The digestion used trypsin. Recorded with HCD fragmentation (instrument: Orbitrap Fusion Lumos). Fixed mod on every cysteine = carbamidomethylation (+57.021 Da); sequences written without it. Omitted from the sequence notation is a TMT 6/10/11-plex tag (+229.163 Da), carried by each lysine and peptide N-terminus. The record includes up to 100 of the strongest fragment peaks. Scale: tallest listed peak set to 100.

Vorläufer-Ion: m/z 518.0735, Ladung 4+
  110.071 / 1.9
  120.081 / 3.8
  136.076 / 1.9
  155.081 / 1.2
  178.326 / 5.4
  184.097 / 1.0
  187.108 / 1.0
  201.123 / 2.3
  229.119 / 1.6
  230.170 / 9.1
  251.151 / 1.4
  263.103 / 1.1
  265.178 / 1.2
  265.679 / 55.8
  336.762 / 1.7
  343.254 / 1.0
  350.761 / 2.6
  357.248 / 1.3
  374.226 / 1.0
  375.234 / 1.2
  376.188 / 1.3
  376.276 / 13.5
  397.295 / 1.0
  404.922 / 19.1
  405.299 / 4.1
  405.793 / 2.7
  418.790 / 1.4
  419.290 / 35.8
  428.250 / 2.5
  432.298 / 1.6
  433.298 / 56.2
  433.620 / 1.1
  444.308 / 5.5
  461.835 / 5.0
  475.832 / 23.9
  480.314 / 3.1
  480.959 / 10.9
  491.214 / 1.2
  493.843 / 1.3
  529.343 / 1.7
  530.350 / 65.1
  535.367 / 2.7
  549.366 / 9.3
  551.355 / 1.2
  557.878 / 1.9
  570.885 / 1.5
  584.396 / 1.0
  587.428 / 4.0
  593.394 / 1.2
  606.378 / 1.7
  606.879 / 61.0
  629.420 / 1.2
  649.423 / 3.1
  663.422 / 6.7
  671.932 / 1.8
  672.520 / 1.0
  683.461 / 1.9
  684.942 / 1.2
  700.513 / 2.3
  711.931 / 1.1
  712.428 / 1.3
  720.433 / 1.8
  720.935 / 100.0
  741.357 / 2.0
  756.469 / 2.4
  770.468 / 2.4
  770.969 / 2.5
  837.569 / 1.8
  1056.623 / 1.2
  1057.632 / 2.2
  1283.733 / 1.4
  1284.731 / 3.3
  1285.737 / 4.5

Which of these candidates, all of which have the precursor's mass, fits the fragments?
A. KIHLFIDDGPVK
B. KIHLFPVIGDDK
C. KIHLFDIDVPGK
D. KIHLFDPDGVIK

It is C, KIHLFDIDVPGK. How many b and y ions match? 12 for A, 8 for B, 18 for C and 10 for D.

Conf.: 0.99
Marked peaks:
m/z 376.276: y1
m/z 433.298: y2
m/z 530.350: y3
m/z 265.679: y3²⁺
m/z 629.420: y4
m/z 587.428: b1
m/z 700.513: b2
m/z 350.761: b2²⁺
m/z 837.569: b3
m/z 419.290: b3²⁺
m/z 475.832: b4²⁺
m/z 549.366: b5²⁺
m/z 606.879: b6²⁺
m/z 404.922: b6³⁺
m/z 663.422: b7²⁺
m/z 720.935: b8²⁺
m/z 480.959: b8³⁺
m/z 770.468: b9²⁺
m/z 711.931: b8-H2O²⁺
m/z 712.428: b8-NH3²⁺
m/z 672.520: a2
m/z 155.081: internal PG
m/z 201.123: internal DI-CO
m/z 229.119: internal DI
m/z 251.151: internal IH
m/z 263.103: internal FD
m/z 376.188: internal LFD
m/z 491.214: internal FDID
m/z 110.071: imm(H)
m/z 120.081: imm(F)
m/z 230.170: intact tag
m/z 770.969: b9²⁺ isotope